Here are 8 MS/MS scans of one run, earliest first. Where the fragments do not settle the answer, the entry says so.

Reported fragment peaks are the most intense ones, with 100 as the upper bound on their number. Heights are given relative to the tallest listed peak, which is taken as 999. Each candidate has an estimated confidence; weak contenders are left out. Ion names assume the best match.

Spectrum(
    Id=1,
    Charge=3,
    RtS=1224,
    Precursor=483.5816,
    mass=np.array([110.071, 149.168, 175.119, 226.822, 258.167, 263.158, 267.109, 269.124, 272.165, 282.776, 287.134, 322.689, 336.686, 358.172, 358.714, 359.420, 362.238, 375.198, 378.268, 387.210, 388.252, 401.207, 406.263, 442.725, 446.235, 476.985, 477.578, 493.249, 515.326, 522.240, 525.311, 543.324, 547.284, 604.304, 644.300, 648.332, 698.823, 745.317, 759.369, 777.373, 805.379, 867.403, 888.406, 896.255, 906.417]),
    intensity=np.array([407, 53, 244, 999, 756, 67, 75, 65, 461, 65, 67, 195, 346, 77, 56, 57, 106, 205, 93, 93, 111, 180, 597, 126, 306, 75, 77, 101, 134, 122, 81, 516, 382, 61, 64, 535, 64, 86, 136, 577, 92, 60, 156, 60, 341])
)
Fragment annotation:
175.119 y1 +R
375.198 y3 +AE
446.235 y4 +A
547.284 y5 +T
648.332 y6 +T
777.373 y7 +Q(+0.98)
906.417 y8 +E
522.240 y9^2+ +H
406.263 b1 +(+304.21)-T
543.324 b2 +H
272.165 b2^2+
336.686 b3^2+ +E
401.207 b4^2+ +Q(+0.98)
287.134 y2-NH3
358.172 y3-NH3
759.369 y7-H2O
888.406 y8-H2O
525.311 b2-H2O
263.158 b2-H2O^2+
442.725 b5-H2O^2+
493.249 b6-H2O^2+
378.268 a1
515.326 a2
477.578 p-H2O^3+
267.109 HE internal
110.071 immonium H
Candidates: {"(+304.21)-THEQ(+0.98)TTAAER": "firm, 99%"}
Bond coverage: 8 of 9; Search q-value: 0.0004; Residues whose order the peaks leave open: A8-E9

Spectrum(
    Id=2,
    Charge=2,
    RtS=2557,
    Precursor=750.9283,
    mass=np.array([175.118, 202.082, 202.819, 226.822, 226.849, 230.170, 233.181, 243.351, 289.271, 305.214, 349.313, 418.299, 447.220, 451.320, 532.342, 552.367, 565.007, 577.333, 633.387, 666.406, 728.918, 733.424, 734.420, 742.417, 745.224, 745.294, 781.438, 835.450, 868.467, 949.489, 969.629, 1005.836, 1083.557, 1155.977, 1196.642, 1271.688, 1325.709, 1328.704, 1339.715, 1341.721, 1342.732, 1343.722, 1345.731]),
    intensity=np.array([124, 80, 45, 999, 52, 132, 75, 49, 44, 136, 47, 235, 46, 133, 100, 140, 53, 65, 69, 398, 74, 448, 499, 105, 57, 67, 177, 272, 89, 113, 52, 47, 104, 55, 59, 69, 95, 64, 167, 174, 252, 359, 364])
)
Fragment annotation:
451.320 y1 +K(+304.21)
552.367 y2 +T
666.406 y3 +N
781.438 y4 +N(+0.98)
868.467 y5 +S
1083.557 y7 +NT
418.299 b1 +(+304.21)-L
532.342 b2 +N
633.387 b3 +T
835.450 b5 +SN(+0.98)
949.489 b6 +N
742.417 p-NH3^2+
305.214 cleaved tag
Candidates: {"(+304.21)-LNTSN(+0.98)NTK(+304.21)": "firm, 99%"}
Bond coverage: 7 of 7; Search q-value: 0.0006; Residues whose order the peaks leave open: none

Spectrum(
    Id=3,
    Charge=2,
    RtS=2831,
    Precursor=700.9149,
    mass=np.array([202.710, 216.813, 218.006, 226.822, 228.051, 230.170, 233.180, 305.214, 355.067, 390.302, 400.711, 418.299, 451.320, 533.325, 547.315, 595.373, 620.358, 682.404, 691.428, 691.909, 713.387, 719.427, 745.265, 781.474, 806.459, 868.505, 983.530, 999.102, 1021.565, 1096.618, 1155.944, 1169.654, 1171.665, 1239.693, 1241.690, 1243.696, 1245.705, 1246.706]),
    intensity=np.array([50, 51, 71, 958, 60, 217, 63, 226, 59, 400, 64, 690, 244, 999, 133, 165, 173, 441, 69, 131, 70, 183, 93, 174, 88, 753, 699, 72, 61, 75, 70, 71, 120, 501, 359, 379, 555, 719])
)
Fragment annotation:
451.320 y1 +K(+304.21)
595.373 y3 +GS
682.404 y4 +S
781.474 y5 +V
868.505 y6 +S
983.530 y7 +N(+0.98)
418.299 b1 +(+304.21)-I
533.325 b2 +N(+0.98)
620.358 b3 +S
719.427 b4 +V
806.459 b5 +S
390.302 a1
691.428 a4
691.909 p-H2O^2+
305.214 cleaved tag
Candidates: {"(+304.21)-IN(+0.98)SVSGSK(+304.21)": "firm, 99%"}
Bond coverage: 6 of 7; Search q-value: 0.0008; Organism: Bdellovibrio bacteriovorus; Residues whose order the peaks leave open: G6-S7

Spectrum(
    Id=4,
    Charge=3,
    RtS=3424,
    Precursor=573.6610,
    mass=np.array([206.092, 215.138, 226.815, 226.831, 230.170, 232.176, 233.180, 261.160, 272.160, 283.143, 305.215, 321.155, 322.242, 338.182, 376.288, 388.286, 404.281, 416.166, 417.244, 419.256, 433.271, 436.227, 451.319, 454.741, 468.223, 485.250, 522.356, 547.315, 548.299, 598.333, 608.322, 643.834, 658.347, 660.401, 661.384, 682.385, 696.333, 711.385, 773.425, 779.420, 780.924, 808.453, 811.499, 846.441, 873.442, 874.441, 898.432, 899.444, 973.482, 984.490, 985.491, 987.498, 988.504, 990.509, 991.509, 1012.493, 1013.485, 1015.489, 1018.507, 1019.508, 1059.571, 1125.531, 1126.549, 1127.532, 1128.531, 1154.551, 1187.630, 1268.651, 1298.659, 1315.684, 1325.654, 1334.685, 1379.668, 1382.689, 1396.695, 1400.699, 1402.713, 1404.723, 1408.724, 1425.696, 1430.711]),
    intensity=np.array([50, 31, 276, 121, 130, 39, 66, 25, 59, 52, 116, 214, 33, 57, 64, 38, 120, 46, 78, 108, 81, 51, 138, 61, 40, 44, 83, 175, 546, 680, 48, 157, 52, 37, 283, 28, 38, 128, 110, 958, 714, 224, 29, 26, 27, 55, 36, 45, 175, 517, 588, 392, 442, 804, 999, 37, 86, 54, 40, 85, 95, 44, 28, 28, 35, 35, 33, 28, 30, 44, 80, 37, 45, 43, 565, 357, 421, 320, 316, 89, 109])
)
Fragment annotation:
451.319 y1 +K(+304.21)
522.356 y2 +A
811.499 y5 +FAA
1059.571 y7 +PE(+21.98)
1187.630 y8 +Q
1315.684 y9 +Q
658.347 y9^2+
404.281 b1 +(+304.21)-V
660.401 b3 +QQ
1268.651 b9
1298.659 y9-NH3
376.288 a1
305.215 cleaved tag
Candidates: {"(+304.21)-VQQPEFAAAK(+304.21) and a sodium ion in place of a proton (+21.982 Da), position not fixed by the fragments": "tentative, 40%", "none of these": "tentative, 60%"}

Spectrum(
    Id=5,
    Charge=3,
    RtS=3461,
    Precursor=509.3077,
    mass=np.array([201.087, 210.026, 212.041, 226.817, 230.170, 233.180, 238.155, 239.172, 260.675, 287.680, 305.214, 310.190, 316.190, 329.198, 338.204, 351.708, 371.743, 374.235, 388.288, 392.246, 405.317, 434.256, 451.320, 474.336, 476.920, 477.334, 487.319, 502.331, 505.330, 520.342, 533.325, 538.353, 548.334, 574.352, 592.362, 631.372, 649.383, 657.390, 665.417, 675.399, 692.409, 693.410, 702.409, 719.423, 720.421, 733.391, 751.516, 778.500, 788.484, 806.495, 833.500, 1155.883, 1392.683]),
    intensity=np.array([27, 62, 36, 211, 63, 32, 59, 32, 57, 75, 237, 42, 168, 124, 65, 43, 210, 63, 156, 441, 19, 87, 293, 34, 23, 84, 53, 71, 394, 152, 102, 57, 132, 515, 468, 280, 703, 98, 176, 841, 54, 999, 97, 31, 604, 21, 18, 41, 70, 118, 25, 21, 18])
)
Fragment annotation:
451.320 y1 +K(+304.21)
520.342 y2 +S(-18.01)
260.675 y2^2+
649.383 y3 +E
720.421 y4 +A
833.500 y5 +I
392.246 b1 +(+304.21)-S
505.330 b2 +I
592.362 b3 +S
693.410 b4 +T
806.495 b5 +I
502.331 y2-H2O
631.372 y3-H2O
316.190 y3-H2O^2+
702.409 y4-H2O
351.708 y4-H2O^2+
487.319 b2-H2O
574.352 b3-H2O
675.399 b4-H2O
788.484 b5-H2O
477.334 a2
665.417 a4
778.500 a5
201.087 AE internal
305.214 cleaved tag
Candidates: {"(+304.21)-SISTIAES(-18.01)K(+304.21)": "good, 90%"}
Bond coverage: 8 of 8; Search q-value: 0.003; Residues whose order the peaks leave open: none

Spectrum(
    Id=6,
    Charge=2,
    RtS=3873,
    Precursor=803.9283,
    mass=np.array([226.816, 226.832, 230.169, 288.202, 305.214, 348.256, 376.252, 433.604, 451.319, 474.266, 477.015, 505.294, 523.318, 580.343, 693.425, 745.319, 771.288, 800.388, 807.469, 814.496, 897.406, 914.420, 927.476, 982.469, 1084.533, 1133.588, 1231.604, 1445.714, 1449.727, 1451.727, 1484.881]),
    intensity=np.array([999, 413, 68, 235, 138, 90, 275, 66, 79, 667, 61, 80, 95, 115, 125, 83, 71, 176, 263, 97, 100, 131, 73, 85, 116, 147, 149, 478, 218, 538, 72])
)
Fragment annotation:
288.202 y2 +LR
474.266 y4 +GE
800.388 y7 +PNN(+0.98)
1084.533 y10 +GLN
1231.604 y11 +F
376.252 b1 +(+304.21)-A
523.318 b2 +F
580.343 b3 +G
693.425 b4 +L
807.469 b5 +N
1133.588 b8 +PNN(+0.98)
897.406 y8-NH3
348.256 a1
305.214 cleaved tag
Candidates: {"(+304.21)-AFGLNPNN(+0.98)GELR": "firm, 99%"}
Bond coverage: 7 of 11; Organism: Bdellovibrio bacteriovorus; Residues whose order the peaks leave open: P6-N8, G9-E10, L11-R12

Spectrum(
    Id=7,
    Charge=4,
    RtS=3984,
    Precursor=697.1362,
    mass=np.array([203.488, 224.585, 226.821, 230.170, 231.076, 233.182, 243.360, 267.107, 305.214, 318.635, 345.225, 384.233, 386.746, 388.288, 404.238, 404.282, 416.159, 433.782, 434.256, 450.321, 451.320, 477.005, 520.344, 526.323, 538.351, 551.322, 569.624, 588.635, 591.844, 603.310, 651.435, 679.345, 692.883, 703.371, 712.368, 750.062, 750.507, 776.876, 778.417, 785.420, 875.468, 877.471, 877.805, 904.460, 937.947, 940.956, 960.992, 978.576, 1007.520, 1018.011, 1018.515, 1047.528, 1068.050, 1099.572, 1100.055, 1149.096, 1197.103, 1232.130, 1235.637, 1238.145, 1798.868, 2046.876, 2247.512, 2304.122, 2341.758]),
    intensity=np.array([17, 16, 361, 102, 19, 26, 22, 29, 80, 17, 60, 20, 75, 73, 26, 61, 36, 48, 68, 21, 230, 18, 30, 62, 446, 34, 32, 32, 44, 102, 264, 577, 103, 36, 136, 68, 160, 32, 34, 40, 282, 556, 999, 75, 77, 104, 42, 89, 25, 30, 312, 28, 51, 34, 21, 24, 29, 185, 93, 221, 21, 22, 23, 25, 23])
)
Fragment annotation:
451.320 y1 +K(+304.21)
538.351 y2 +S
651.435 y3 +L
750.507 y4 +V
434.256 b1 +(+304.21)-E
433.782 b2^2+ +K(+304.21)
526.323 b4^2+ +GQ
591.844 b5^2+ +M
778.417 b9^2+
904.460 b11^2+ +E(+21.98)T
1018.515 b13^2+ +ID
1068.050 b14^2+ +V
520.344 y2-H2O
692.883 p-NH3^4+
305.214 cleaved tag
Candidates: {"(+304.21)-EK(+304.21)GQMNTSAETIDVLSK(+304.21) plus a sodium ion in place of a proton (+21.982 Da), site not determined": "good, 90%"}
Organism: Bdellovibrio bacteriovorus

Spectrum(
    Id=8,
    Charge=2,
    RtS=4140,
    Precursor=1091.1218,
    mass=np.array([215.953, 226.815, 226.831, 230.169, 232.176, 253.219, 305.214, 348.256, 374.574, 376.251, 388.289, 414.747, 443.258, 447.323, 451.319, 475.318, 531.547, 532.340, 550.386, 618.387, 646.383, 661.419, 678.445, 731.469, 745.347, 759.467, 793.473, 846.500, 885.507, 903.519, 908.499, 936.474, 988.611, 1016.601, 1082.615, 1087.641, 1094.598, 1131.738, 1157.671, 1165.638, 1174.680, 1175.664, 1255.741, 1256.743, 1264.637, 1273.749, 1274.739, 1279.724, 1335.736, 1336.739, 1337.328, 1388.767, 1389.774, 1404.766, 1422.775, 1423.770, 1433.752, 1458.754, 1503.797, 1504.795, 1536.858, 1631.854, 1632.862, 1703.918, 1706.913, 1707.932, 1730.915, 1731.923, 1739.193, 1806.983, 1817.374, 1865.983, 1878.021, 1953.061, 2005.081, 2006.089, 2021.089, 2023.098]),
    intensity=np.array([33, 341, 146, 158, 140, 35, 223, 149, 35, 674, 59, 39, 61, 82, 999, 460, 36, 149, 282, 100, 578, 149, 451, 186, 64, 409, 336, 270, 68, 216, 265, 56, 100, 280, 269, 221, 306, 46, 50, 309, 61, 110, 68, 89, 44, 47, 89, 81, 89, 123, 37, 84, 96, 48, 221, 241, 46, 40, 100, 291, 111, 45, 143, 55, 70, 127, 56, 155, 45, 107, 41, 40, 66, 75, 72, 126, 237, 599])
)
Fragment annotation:
451.319 y1 +K(+304.21)
550.386 y2 +V
678.445 y3 +Q
793.473 y4 +D
908.499 y5 +D
1094.598 y7 +SV
1165.638 y8 +A
1335.736 y10 +GI
1422.775 y11 +S
1706.913 y14 +GNI
376.251 b1 +(+304.21)-A
475.318 b2 +V
532.340 b3 +G
646.383 b4 +N
759.467 b5 +I
846.500 b6 +S
903.519 b7 +G
1016.601 b8 +I
1087.641 b9 +A
1174.680 b10 +S
1273.749 b11 +V
1388.767 b12 +D
1503.797 b13 +D
1631.854 b14 +Q
1730.915 b15 +V
661.419 y3-NH3
1404.766 y11-H2O
1632.862 y13-NH3
885.507 b7-H2O
348.256 a1
447.323 a2
618.387 a4
731.469 a5
988.611 a8
1082.615 p-NH3^2+
305.214 cleaved tag
1336.739 y10 13C
1389.774 b12 13C
1423.770 y11 13C
Candidates: {"(+304.21)-AVGNISGIASVDDQVK(+304.21)": "firm, 99%"}
Bond coverage: 15 of 15; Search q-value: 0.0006; Residues whose order the peaks leave open: none

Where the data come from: For digestion, trypsin was used. Note that the instrument was Orbitrap Fusion Lumos.